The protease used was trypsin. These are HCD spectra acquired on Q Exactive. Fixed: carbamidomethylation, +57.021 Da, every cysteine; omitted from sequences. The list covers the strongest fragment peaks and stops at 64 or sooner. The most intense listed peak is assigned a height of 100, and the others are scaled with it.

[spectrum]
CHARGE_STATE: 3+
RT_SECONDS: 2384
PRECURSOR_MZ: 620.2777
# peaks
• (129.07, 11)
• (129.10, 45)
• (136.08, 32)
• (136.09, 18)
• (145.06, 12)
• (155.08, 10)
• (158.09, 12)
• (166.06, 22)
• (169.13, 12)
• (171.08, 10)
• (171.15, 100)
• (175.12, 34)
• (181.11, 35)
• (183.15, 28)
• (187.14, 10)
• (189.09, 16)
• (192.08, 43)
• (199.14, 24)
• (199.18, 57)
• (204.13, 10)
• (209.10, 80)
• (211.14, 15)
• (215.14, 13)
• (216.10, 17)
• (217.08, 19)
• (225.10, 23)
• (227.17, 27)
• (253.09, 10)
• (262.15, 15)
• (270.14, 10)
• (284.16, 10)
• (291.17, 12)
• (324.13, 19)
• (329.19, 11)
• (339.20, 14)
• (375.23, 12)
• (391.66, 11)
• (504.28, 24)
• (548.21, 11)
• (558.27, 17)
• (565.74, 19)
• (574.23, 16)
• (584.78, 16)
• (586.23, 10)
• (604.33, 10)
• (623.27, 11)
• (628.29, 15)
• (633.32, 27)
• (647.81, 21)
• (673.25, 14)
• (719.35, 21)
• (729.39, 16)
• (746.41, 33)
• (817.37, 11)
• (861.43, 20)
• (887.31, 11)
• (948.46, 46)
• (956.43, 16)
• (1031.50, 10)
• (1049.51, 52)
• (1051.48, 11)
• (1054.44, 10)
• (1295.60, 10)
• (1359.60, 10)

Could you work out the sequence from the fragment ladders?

Precursor neutral mass is 1857.811 Da (m/z 620.2777, charge state 3+).

y ladder as read from the C-terminus, with water plus a proton (19.018) as the base:
y1 175.12: +156.10 = R
y2 262.15: +87.03 = S
y3 375.23: +113.08 = L/I
y4 504.28: +129.05 = E
y5 633.32: +129.04 = E
y6 746.41: +113.09 = L/I
y7 861.43: +115.02 = D
y8 948.46: +87.03 = S
y9 1049.51: +101.05 = T
MH+ exceeds the last y ion by 809.31, corresponding to a stretch of undetermined residues

Beginning at a proton (1.007), read the b ions from the N-terminus:
b2 209.10: +208.09 = a gap that fits A + H (order open)
b3 324.13: +115.03 = D
b5 586.23: +262.10 = a gap that fits D + F, or M + M (order open)
b6 673.25: +87.02 = S

Between the cleavages of b 673.25 and y 1049.51, by the precursor mass: 137.07 = H

Sequence with mass gaps: {208.09}D{262.10}SHTSDLEELSR. L stands for leucine or isoleucine, which have the same mass.

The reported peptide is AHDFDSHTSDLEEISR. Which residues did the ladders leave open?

The gap of 208.09 is AH, calculated 208.096.
The gap of 262.10 is FD, calculated 262.095.
Whole peptide: calculated 1857.813 Da, measured 1857.811.

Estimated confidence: 99%
Ions assigned: 158.09: y1-17, 175.12: y1, 181.11: a2, 209.10: b2, 262.15: y2, 324.13: b3, 375.23: y3, 504.28: y4, 548.21: b10-18(2+), 584.78: y10-18(2+), 586.23: b5, 628.29: y11-18(2+), 633.32: y5, 673.25: b6, 729.39: y6-17, 746.41: y6, 861.43: y7, 948.46: y8, 1031.50: y9-18, 1049.51: y9